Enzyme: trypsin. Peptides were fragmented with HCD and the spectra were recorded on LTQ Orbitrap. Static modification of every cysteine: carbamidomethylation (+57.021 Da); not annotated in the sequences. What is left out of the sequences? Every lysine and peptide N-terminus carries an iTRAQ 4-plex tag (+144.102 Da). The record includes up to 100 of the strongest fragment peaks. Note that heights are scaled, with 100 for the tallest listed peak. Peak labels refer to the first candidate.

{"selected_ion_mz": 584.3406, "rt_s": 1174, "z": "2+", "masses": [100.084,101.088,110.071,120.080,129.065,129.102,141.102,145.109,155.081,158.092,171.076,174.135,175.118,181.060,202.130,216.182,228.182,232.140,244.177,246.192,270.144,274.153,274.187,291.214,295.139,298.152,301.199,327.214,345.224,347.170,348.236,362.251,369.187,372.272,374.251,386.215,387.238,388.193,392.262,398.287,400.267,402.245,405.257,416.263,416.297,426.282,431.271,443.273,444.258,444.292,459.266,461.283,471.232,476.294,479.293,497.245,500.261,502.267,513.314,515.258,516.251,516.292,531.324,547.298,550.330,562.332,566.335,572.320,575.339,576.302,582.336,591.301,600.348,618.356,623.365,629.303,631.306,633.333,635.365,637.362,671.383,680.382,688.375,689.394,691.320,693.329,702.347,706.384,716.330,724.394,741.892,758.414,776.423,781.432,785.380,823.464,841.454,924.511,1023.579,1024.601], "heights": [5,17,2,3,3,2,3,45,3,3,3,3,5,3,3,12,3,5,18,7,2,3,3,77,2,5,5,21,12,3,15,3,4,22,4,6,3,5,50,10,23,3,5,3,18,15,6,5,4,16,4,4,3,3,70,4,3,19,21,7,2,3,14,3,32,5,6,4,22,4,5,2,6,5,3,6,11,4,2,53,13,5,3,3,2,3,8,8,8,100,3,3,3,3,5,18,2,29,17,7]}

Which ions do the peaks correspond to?
y1 +K at 291.214 | y2 +T at 392.262 | y3 +S at 479.293 | y4 +A at 550.330 | y5 +S at 637.362 | y6 +S at 724.394 | y7 +V at 823.464 | y8 +T at 924.511 | b1 +V at 244.177 | b2 +T at 345.224 | b3 +V at 444.292 | b4 +S at 531.324 | b5 +S at 618.356 | b6 +A at 689.394 | b7 +S at 776.423 | y1-NH3 at 274.187 | y2-H2O at 374.251 | y3-H2O at 461.283 | y6-H2O at 706.384 | b2-H2O at 327.214 | b3-H2O at 426.282 | b4-H2O at 513.314 | b5-H2O at 600.348 | b6-H2O at 671.383 | b7-H2O at 758.414 | a1 at 216.182 | a3 at 416.297 | parent-H2O(2+) at 575.339 | cleaved tag at 145.109

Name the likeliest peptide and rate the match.
VTVSSASTK
Match confidence: 99%

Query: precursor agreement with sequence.
Compared with the calculated m/z (584.3448), the error amounts to -7.2 ppm.

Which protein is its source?
Immunoglobulin gamma-1 heavy chain (P0DOX5), residues 115 to 123.